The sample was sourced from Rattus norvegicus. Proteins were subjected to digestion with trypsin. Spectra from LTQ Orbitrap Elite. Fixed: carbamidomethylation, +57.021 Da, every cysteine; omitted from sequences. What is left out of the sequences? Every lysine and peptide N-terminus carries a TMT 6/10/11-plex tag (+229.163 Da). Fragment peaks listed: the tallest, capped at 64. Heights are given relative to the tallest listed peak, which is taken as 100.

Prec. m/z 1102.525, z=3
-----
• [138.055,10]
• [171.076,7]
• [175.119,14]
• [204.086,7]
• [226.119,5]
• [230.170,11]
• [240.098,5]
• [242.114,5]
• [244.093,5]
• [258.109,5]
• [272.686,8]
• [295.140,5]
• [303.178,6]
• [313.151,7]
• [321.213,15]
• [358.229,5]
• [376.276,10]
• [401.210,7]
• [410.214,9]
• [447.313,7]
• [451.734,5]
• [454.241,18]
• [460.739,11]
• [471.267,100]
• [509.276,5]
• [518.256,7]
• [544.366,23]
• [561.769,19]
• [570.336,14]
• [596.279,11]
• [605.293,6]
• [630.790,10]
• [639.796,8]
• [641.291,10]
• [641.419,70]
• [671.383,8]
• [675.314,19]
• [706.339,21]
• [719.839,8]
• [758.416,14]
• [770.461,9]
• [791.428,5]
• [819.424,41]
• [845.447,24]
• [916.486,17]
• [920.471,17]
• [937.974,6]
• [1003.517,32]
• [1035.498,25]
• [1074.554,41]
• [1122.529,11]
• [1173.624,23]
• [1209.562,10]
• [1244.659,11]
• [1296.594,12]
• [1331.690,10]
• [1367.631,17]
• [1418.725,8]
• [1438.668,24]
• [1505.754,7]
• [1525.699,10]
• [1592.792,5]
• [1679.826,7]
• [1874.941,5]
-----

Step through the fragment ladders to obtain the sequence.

The precursor has m/z 1102.525 and charge 3+, which gives a neutral mass of 3304.553 Da.

y series, reading in from the C-terminus, initial value water plus a proton (19.018):
y1 175.119: +156.101 = R
y ion 303.178: +128.059 = possibly Q, or A + G
y ion 471.267: +168.089 = possibly A + P
y ion 570.336: +99.069 = V
y ion 671.383: +101.047 = T
y ion 758.416: +87.033 = S
y ion 845.447: +87.031 = S
y ion 916.486: +71.039 = A
y ion 1003.517: +87.031 = S
y ion 1074.554: +71.037 = A
y ion 1173.624: +99.070 = V
y ion 1244.659: +71.035 = A
y ion 1331.690: +87.031 = S
y ion 1418.725: +87.035 = S
y ion 1505.754: +87.029 = S
y ion 1592.792: +87.038 = S
y ion 1679.826: +87.034 = S
From: last y ion; to: whole peptide (MH+); difference: 1625.73 = a gap, not read here

Start at 1.007 (a proton) and follow the b series from the N-terminus:
b ion 358.229: +357.222 = possibly Q, or A + G, after taking off the terminal +229.16
b ion 518.256: +160.027 = C(+57.02)
b ion 605.293: +87.037 = S
b ion 706.339: +101.046 = T
b ion 819.424: +113.085 = L/I
b ion 920.471: +101.047 = T
b ion 1035.498: +115.027 = D
b ion 1122.529: +87.031 = S
b ion 1209.562: +87.033 = S
b ion 1296.594: +87.032 = S
b ion 1367.631: +71.037 = A
b ion 1438.668: +71.037 = A
b ion 1525.699: +87.031 = S

Joining the ladders at b 1525.699 and y 1679.826: 101.04 = T

From these steps alone: [357.222]CSTLTDSSSAASTSSSSSAVASASSTV[168.089][128.059]R. Each L may be isoleucine.

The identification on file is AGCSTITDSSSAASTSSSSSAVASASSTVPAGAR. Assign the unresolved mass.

- [+229.1629]-AG: calculated 357.222, observed 357.222
- PA: calculated 168.090, observed 168.089
- GA: calculated 128.059, observed 128.059
Calculated mass 3304.553 Da; observed 3304.553 Da.

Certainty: confident
Assigned peaks:
y1: 175.12
y3: 303.18
y5: 471.27
y6: 570.34
y7: 671.38
y8: 758.42
y9: 845.45
y10: 916.49
y11: 1003.52
y12: 1074.55
y13: 1173.62
y14: 1244.66
y15: 1331.69
y16: 1418.73
y17: 1505.75
y18: 1592.79
y19: 1679.83
b2: 358.23
b3: 518.26
b4: 605.29
b5: 706.34
b6: 819.42
b7: 920.47
b8: 1035.50
b9: 1122.53
b10: 1209.56
b11: 1296.59
b12: 1367.63
b13: 1438.67
b14: 1525.70
y5-NH3: 454.24
a6: 791.43
int. PAG: 226.12
whole tag: 230.17